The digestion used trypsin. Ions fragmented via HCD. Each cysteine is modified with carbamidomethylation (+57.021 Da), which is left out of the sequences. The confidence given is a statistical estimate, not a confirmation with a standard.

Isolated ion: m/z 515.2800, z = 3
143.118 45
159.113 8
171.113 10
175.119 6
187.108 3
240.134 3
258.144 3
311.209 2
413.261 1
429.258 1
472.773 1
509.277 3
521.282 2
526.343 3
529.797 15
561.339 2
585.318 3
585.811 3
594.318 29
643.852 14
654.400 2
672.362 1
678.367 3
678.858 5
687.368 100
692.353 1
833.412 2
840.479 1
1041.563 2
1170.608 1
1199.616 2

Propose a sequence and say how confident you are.
GISVENSWQIVRR
Chance of being right: 90%

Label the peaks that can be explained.
175.119: y_1
429.258: y_6(2+)
472.773: y_7(2+)
529.797: y_8(2+)
594.318: y_9(2+)
643.852: y_10(2+)
687.368: y_11(2+)
171.113: b_2
258.144: b_3
413.261: y_3-NH3
526.343: y_4-NH3
654.400: y_5-NH3
840.479: y_6-NH3
1041.563: y_8-NH3
521.282: y_8-NH3(2+)
1170.608: y_9-NH3
585.318: y_9-H2O(2+)
678.367: y_11-H2O(2+)
678.858: y_11-NH3(2+)
240.134: b_3-H2O
143.118: a_2
509.277: precursor-H2O(3+)
159.113: SV-CO internal
187.108: SV internal

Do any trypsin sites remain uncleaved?
1: after R12.

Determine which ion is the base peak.
m/z 687.368 is labelled y_11(2+), which refers to the last 11 residues (SVENSWQIVRR), charge 2+.